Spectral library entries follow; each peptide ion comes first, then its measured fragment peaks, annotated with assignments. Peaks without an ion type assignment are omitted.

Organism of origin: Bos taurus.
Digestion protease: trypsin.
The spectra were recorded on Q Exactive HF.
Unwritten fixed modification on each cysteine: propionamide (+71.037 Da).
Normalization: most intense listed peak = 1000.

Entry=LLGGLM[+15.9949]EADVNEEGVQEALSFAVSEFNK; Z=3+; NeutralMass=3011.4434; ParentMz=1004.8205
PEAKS
258.108 : 564 int. QE
261.155 : 422 y2
329.145 : 536 int. DVN
408.224 : 350 y3
537.267 : 303 y4
624.301 : 991 y5
723.358 : 328 y6
794.403 : 564 y7
916.432 : 395 b9
941.480 : 789 y8
1015.507 : 530 b10
1028.496 : 1000 y9
1141.584 : 660 y10
1212.622 : 362 y11
1341.661 : 412 y12
1452.686 : 234 y13-NH3
1543.729 : 451 b15
END
Confidence in the match: near certain, 99%

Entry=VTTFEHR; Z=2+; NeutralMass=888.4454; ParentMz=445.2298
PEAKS
72.081 : 1000 imm(V)
74.060 : 251 imm(T)
84.045 : 241 imm(E-H2O)
102.055 : 135 imm(E)
110.071 : 133 imm(H)
173.128 : 615 a2
175.119 : 421 y1
183.113 : 95 b2-H2O
201.123 : 223 b2
294.647 : 70 y4++
312.178 : 251 y2
336.166 : 239 y5-H2O++
345.172 : 124 y5++
386.692 : 97 y6-H2O++
395.695 : 168 y6++
441.220 : 169 y3
588.286 : 196 y4
END
Confidence in the match: near certain, 99%